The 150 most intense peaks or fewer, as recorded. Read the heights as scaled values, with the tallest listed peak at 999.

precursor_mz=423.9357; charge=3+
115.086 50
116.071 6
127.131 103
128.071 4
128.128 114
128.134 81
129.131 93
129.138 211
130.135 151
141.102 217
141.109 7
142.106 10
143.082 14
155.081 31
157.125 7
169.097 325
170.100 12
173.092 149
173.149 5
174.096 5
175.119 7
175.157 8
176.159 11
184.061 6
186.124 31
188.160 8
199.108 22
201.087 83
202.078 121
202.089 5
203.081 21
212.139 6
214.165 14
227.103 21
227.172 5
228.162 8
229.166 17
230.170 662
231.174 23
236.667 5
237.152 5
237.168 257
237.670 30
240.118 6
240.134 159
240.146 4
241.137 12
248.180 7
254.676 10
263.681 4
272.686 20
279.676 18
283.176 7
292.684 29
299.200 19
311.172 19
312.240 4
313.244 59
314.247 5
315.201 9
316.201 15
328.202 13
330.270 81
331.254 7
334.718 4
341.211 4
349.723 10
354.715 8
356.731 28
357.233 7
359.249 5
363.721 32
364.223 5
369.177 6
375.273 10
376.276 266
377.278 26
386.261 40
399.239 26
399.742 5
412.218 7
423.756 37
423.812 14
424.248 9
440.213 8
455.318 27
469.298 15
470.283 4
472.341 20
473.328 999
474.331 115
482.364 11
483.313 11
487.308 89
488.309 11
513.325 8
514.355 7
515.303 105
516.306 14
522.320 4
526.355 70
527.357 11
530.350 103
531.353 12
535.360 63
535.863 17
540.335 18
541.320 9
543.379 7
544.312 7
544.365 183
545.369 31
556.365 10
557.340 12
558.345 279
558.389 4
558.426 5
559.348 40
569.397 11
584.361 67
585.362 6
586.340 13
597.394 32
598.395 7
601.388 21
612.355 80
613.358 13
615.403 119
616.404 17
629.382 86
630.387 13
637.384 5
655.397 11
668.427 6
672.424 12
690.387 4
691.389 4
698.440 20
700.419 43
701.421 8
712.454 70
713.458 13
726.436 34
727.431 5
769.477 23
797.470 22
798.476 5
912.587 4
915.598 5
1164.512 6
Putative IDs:
#1 AEK(+229.16)PAAPK(+229.16) (prob. 0.99)
Modified residues: a TMT 6/10/11-plex tag on K3 and a TMT 6/10/11-plex tag on K8
Molecular formula: C52[13C]8H102N12[15N]2O15
Calculated monoisotopic mass: 1268.7858 Da
Intensity explained: 81%
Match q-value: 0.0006
Order taken from the database: A1-E2
Marked peaks: 115.09 (AA-CO internal) | 127.13 (reporter) | 128.13 (reporter) | 128.13 (reporter) | 129.13 (reporter) | 129.14 (reporter) | 130.14 (reporter) | 141.10 (PA-CO internal) | 142.11 (PA-CO internal iso1) | 143.08 (AA internal) | 169.10 (PA internal) | 170.10 (PA internal iso1) | 173.09 (a2) | 174.10 (a2 iso1) | 201.09 (b2) | 202.09 (b2 iso1) | 230.17 (intact tag) | 231.17 (intact tag iso1) | 237.17 (y2(2+)) | 237.67 (y2(2+) iso1) | 240.13 (PAA internal) | 241.14 (PAA internal iso1) | 272.69 (y3(2+)) | 279.68 (b3(2+)) | 328.20 (b4(2+)) | 354.72 (b5-H2O(2+)) | 356.73 (y5(2+)) | 357.23 (y5(2+) iso1) | 359.25 (y1-NH3) | 363.72 (b5(2+)) | 364.22 (b5(2+) iso1) | 376.28 (y1) | 377.28 (y1 iso1) | 399.24 (b6(2+)) | 399.74 (b6(2+) iso1) | 455.32 (y2-H2O) | 469.30 (EK(+229.16)-H2O internal) | 473.33 (y2) | 474.33 (y2 iso1) | 487.31 (EK(+229.16) internal) | 488.31 (EK(+229.16) internal iso1) | 526.36 (y3-H2O) | 527.36 (y3-H2O iso1) | 530.35 (a3) | 531.35 (a3 iso1) | 535.36 (y6(2+)) | 535.86 (y6(2+) iso1) | 540.34 (b3-H2O) | 541.32 (b3-NH3) | 544.37 (y3) | 545.37 (y3 iso1) | 558.35 (b3) | 559.35 (b3 iso1) | 584.36 (EK(+229.16)P internal) | 585.36 (EK(+229.16)P internal iso1) | 597.39 (y4-H2O) | 598.40 (y4-H2O iso1) | 615.40 (y4) | 616.40 (y4 iso1) | 637.38 (b4-H2O) | 655.40 (b4) | 698.44 (a5) | 712.45 (y5) | 713.46 (y5 iso1) | 726.44 (b5) | 769.48 (a6) | 797.47 (b6) | 798.48 (b6 iso1)

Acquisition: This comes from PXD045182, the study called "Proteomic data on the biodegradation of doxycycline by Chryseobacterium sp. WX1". Derived from Chryseobacterium sp. P567. Experimental condition: strain: WX1; material: cells; time: 24 h; medium: doxycycline degradation medium. Proteins were digested with trypsin. Spectra were recorded on Orbitrap Exploris 480 using HCD fragmentation.